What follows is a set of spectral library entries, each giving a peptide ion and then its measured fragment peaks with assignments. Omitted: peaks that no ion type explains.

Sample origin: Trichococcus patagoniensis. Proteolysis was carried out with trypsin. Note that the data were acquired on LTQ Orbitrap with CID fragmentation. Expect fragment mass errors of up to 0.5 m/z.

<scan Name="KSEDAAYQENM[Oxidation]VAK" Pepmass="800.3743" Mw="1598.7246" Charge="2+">
<mass>514.1 578.0 602.3 707.3 765.2 766.1 791.3 998.3 1005.4 1022.3 1069.3 1070.4 1140.2 1141.3 1471.3</mass>
<int>16 19 53 31 59 19 47 73 23 19 57 40 100 56 35</int>
<label>"b5-NH3" "y5" "b6" "y6" "b7" "b7 M+1" "p-H2O++" "y8" "b9-NH3" "b9" "y9" "y9 M+1" "y10" "y10 M+1" "y13"</label>
</scan>
Estimated probability: 99%